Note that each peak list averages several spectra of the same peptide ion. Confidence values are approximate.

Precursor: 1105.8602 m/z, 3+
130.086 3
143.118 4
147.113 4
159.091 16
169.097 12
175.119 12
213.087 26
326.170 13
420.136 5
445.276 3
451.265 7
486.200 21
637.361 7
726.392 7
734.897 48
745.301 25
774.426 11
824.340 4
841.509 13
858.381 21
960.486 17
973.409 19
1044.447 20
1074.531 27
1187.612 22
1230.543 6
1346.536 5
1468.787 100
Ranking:
* PDLC(cam)MQLDAWDAETSIPALLN(deam)GEHSVLYR (prob. 85%)
Modifications: carbamidomethylation on C4 and deamidation on N21 | Monoisotopic mass: 3314.5588 Da | Bond coverage: 12 of 28
Peak identities:
130.086 3 ?
143.118 4 ?
147.113 4 ?
159.091 16 imm. W
169.097 12 int(PA)
175.119 12 y1
213.087 26 b2
326.170 13 b3
420.136 5 int(C(cam)MQ)
445.276 3 ?
451.265 7 y3
486.200 21 b4
637.361 7 y5
726.392 7 ?
734.897 48 ?
745.301 25 b6
774.426 11 y6
824.340 4 ?
841.509 13 ?
858.381 21 b7
960.486 17 y8
973.409 19 b8
1044.447 20 b9
1074.531 27 ?
1187.612 22 ?
1230.543 6 ?
1346.536 5 ?
1468.787 100 ?

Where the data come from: Sample organism: Escherichia coli. Dissociation method: HCD.